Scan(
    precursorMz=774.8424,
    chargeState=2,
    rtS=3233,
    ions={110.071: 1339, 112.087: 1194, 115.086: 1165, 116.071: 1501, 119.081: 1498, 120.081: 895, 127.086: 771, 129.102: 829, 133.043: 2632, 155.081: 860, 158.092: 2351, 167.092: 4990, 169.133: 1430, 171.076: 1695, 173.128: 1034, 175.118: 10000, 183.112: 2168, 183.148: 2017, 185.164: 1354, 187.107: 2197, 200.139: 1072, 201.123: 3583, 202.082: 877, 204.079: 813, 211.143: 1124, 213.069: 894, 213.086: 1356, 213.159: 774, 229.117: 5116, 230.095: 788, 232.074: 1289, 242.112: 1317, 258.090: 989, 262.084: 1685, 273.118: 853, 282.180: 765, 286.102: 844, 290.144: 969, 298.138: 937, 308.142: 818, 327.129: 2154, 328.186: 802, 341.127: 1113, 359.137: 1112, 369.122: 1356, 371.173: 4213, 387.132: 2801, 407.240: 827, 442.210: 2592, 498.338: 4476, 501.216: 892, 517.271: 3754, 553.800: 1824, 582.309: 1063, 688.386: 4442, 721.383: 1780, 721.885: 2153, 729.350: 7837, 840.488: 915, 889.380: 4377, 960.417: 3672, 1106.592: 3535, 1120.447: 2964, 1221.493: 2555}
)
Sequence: IDVTC[+57.0215]AC[+57.0215]PDNIDR (99%)
Mods: carbamidomethylation on C5 and carbamidomethylation on C7 | Elemental formula: C61H101N19O24S2 | Calculated mass: 1547.6708 Da | Error: -0.4 ppm | Share of listed intensity explained: 42% | Bond coverage: 9 of 12 | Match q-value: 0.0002 | Protein: BMA-NID-1, isoform d (bma-nid-1, A0A0J9XW05) | Residues: 1599-1611 | Species: Brugia malayi | Measured neutral mass: 1547.670 Da
Identified fragments: 112.087 R-NH3 immonium, 133.043 C(cam) immonium, 158.092 y(1)-NH3, 175.118 y(1), 201.123 a(2), 229.117 b(2), 273.118 y(2)-NH3, 290.144 y(2), 327.129 internal PDN, 328.186 b(3), 517.271 y(4), 729.350 y(6), 889.380 y(7), 960.417 y(8), 1120.447 y(9), 1221.493 y(10)

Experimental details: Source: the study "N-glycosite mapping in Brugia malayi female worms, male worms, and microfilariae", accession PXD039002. In terms of species, the sample is from Brugia malayi. Sample details: material: microfilariae; time: microfilariae; treatment: PNGase F deglycosylation in 18O water; extract: total tryptic peptides (no enrichment). The digesting enzyme was trypsin. Data were collected with HCD fragmentation on Q Exactive.